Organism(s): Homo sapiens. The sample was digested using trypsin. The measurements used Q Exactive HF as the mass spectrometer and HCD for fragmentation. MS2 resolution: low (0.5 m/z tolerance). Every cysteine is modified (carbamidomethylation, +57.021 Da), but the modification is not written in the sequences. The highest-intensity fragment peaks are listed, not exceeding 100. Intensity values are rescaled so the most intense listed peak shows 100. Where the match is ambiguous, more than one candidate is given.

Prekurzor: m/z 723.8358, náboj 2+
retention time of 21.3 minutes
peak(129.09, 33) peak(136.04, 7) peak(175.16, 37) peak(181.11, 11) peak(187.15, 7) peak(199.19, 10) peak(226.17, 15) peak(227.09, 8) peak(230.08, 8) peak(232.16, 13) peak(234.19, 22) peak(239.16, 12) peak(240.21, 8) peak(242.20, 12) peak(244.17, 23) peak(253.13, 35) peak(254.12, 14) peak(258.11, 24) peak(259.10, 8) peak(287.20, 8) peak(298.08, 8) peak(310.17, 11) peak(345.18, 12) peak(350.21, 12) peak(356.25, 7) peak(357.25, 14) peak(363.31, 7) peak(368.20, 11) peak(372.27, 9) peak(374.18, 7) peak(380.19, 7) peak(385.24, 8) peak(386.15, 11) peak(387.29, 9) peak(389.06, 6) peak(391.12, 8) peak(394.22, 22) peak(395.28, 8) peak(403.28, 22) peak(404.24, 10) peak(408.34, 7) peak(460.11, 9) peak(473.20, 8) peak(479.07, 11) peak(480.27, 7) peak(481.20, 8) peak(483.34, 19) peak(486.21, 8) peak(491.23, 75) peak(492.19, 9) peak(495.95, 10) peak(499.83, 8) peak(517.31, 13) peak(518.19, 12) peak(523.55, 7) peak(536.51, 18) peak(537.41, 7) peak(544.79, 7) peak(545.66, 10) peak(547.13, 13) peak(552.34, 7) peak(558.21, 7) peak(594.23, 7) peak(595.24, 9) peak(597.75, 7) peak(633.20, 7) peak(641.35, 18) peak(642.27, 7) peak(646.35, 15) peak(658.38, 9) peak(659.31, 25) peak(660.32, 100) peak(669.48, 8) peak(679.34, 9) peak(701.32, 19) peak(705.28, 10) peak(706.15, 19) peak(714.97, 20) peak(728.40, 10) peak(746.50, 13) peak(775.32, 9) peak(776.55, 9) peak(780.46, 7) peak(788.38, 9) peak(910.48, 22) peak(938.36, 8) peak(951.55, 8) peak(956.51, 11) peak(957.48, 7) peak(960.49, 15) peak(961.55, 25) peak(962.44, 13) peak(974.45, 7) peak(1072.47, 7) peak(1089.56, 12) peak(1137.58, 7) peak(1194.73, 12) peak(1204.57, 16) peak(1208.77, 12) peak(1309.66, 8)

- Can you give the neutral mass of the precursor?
  Applying (m/z − 1.00728) × 2 yields 1445.657 Da.

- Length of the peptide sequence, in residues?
  12 residues in total.

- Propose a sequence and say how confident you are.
  HDDKYSPLPCSK, probability 0.99

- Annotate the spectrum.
  y1-H2O = 129.09, imm(Y) = 136.04, y2 = 234.19, b2 = 253.13, b3-H2O = 350.21, b3 = 368.20, y3 = 394.22, y3 M+1 = 395.28, y4-H2O = 473.20, y4 = 491.23, y4 M+1 = 492.19, y10^2+ = 597.75, b5-H2O = 641.35, b5 = 659.31, y6 = 701.32, precursor-H2O^2+ = 714.97, b6-H2O = 728.40, y7 = 788.38, b8-H2O = 938.36, y8 = 951.55, b8 = 956.51, b8 M+1 = 957.48, y10 = 1194.73, y11 = 1309.66

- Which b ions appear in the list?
  b2, b3, b5 and b8.

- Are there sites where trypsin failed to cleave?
  1 in total, after K4.